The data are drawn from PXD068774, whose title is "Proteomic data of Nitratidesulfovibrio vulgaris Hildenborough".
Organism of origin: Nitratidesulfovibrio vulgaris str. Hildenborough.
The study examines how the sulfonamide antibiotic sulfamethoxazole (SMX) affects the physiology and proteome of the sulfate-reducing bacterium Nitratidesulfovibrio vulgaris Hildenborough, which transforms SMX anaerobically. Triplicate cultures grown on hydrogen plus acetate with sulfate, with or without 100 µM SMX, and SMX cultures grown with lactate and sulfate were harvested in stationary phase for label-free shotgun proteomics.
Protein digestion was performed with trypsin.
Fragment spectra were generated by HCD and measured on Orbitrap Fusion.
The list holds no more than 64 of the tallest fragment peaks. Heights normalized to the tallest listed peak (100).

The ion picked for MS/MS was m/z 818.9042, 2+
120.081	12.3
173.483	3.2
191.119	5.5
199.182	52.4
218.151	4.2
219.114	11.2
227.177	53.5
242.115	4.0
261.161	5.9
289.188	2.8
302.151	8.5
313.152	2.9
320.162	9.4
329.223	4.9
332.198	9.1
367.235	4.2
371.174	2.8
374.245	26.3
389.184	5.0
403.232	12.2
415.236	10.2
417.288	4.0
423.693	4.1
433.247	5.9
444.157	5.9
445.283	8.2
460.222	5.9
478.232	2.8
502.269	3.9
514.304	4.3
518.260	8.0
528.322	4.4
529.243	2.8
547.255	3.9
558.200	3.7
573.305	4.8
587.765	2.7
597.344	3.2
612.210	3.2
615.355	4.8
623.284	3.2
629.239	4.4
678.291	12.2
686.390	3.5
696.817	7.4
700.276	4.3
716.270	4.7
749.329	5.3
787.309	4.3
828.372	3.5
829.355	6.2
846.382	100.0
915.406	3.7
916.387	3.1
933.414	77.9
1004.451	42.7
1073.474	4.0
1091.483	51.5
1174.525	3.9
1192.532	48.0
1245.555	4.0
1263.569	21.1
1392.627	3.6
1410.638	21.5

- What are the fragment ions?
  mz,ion
846.38,y(8)
933.41,y(9)
227.18,b(2)
199.18,a(2)
1091.48,y(11)
1192.53,y(12)
1004.45,y(10)
374.25,b(3)
1410.64,y(14)
1263.57,y(13)
120.08,Imm-F
678.29,y(6)
403.23,y(4)
219.11,int(FA)
320.16,int(FAT)
332.20,int(IFA)
302.15,int(FAT-H2O)
445.28,b(4)
518.26,y(5)
696.82,y(14)-H2O++
829.36,y(8)-NH3
433.25,int(IFAT)
444.16,int(PAC[Carbamidomethyl]D)
261.16,int(IF)
191.12,int(FA-CO)
749.33,y(7)
615.36,b(6)-H2O
629.24,int(PAC[Carbamidomethyl]DNA)
528.32,b(5)-H2O
218.15,y(2)
423.69,y(8)++
417.29,a(4)
1073.47,y(11)-H2O
1245.56,y(13)-H2O
1174.53,y(12)-H2O
915.41,y(9)-H2O
558.20,int(PAC[Carbamidomethyl]DN)
1392.63,y(14)-H2O
686.39,b(7)-H2O
828.37,y(8)-H2O
623.28,y(13)-H2O++
916.39,y(9)-NH3
289.19,y(3)
587.77,y(12)-H2O++

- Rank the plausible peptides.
  IIFATSASPAC[Carbamidomethyl]DNAAK
Estimated confidence: 0.99

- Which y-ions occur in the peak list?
  y2, y3, y4, y5, y6, y7, y8, y9, y10, y11, y12, y13 and y14.

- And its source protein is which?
  Universal stress protein family (DVU_0261, Q72FF3), residues 5 to 20.

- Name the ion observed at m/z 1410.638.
  The m/z 1410.638 peak is y(14), meaning the last 14 residues (FATSASPACDNAAK), charge 1+.